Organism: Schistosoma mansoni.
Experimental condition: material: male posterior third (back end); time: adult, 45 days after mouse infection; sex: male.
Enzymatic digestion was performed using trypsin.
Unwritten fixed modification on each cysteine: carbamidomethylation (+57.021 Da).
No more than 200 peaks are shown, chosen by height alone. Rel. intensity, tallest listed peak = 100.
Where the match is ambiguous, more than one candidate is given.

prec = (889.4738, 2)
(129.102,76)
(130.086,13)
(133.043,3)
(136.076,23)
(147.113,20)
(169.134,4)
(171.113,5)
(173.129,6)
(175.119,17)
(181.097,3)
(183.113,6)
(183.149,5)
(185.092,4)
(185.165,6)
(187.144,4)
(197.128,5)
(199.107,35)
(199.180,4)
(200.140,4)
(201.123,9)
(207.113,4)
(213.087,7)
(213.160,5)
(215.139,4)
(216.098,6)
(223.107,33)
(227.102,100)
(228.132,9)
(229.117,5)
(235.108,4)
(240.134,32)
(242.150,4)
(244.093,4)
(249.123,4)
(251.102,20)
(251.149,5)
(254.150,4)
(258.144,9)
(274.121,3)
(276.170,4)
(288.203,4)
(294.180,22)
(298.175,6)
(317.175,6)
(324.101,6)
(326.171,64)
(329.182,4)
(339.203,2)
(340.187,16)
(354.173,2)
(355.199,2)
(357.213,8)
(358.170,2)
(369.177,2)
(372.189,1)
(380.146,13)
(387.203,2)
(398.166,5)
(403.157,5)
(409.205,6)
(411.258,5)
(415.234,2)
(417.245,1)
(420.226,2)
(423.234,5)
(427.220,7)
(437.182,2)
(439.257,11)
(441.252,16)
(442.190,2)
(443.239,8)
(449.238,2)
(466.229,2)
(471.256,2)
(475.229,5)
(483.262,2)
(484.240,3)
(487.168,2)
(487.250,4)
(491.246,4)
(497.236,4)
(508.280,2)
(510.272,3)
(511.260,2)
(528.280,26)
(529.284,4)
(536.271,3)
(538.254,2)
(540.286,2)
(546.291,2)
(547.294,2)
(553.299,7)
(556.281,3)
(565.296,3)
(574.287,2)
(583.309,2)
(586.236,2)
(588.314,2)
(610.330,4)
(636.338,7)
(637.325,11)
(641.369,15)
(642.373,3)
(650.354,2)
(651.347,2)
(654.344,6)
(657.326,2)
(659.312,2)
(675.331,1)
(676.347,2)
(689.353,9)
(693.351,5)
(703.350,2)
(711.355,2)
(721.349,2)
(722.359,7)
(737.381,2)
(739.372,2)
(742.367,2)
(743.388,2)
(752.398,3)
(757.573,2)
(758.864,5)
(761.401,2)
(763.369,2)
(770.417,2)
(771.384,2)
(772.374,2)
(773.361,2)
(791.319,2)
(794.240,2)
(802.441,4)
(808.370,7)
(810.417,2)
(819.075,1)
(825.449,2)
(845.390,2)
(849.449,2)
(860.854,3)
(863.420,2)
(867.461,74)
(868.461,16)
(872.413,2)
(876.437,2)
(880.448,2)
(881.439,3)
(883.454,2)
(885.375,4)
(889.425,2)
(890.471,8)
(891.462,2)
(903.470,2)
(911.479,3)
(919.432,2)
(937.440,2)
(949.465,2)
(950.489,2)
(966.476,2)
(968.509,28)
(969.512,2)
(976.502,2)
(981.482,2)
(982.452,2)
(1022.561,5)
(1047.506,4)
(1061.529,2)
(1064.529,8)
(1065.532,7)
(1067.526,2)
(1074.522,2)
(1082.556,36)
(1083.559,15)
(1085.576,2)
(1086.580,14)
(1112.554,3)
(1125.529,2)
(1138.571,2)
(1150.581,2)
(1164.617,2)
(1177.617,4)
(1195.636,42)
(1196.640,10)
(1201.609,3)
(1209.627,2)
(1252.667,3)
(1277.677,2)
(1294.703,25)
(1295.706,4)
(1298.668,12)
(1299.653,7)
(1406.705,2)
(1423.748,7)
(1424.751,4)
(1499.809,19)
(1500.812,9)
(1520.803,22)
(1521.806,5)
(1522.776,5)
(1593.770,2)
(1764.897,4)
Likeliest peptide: EKPEVLNTPELSFFK
Match probability: 99%
Modifications: none
Theoretical neutral mass: 1776.9298 Da
Explained intensity: 48%
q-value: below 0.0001
Species: Schistosoma mansoni
Observed mass: 1776.933 Da
Order taken from the database: E1-K2
Fragment assignments: {"129.102": "y1-H2O", "130.086": "y1-NH3", "147.113": "y1", "240.134": "b2-H2O", "258.144": "b2", "276.170": "y2-H2O", "294.180": "y2", "326.171": "internal PEV", "329.182": "internal LNT", "340.187": "internal PEL", "355.199": "b3", "427.220": "internal PELS", "439.257": "internal PEVL", "441.252": "y3", "442.190": "internal NTPE", "466.229": "b4-H2O", "484.240": "b4", "510.272": "y4-H2O", "511.260": "y4-NH3", "528.280": "y4", "529.284": "y4 isotope", "553.299": "internal PEVLN", "565.296": "b5-H2O", "574.287": "internal PELSF", "583.309": "b5", "641.369": "y5", "642.373": "y5 isotope", "654.344": "internal PEVLNT", "752.398": "y6-H2O", "770.417": "y6", "849.449": "y7-H2O", "867.461": "y7", "868.461": "y7 isotope", "911.479": "b8", "950.489": "y8-H2O", "968.509": "y8", "969.512": "y8 isotope", "1064.529": "y9-H2O", "1065.532": "y9-H2O isotope", "1082.556": "y9", "1083.559": "y9 isotope", "1177.617": "y10-H2O", "1195.636": "y10", "1196.640": "y10 isotope", "1277.677": "y11-NH3", "1294.703": "y11", "1295.706": "y11 isotope", "1406.705": "y12-NH3", "1423.748": "y12", "1424.751": "y12 isotope", "1520.803": "y13", "1521.806": "y13 isotope"}